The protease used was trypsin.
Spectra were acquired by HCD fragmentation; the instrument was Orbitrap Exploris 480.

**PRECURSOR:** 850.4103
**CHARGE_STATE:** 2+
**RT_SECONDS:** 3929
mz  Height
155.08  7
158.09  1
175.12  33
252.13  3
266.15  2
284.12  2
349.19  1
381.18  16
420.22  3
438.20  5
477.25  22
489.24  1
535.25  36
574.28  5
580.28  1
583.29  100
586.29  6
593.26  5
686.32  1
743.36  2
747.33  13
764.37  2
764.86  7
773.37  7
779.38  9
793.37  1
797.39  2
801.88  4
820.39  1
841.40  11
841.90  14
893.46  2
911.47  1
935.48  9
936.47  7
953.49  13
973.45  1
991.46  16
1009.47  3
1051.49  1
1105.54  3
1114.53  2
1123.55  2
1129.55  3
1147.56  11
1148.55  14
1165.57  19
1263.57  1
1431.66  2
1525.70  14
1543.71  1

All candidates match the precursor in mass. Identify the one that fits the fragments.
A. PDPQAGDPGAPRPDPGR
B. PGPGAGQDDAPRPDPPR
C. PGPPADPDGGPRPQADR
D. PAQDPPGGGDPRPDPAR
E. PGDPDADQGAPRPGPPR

C fits best. Matched b and y ions: 6 for A, 6 for B, 17 for C, 3 for D and 5 for E.

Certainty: 0.99
Matched peaks: 583.29 [y11++], 535.25 [b6], 175.12 [y1], 477.25 [y9++], 1165.57 [y11], 381.18 [internal PPAD], 1525.70 [b16], 1148.55 [y11-NH3], 841.90 [parent-NH3++], 953.49 [y9], 747.33 [b8], 1147.56 [y11-H2O], 841.40 [parent-H2O++], 935.48 [y9-H2O], 764.86 [y15-NH3++], 155.08 [b2], 773.37 [y15++], 936.47 [y9-NH3], 586.29 [y5], 593.26 [internal PPADPD], 574.28 [y11-H2O++], 801.88 [y16++], 252.13 [b3], 420.22 [b5], 1114.53 [b12], 1431.66 [y14-NH3], 266.15 [internal PPA], 284.12 [internal PAD], 764.37 [y15-H2O++], 793.37 [y16-NH3++], 489.24 [y4], 158.09 [y1-NH3], 1263.57 [y12-NH3], 349.19 [b4], 580.28 [internal PDGGPR], 1051.49 [y10-NH3]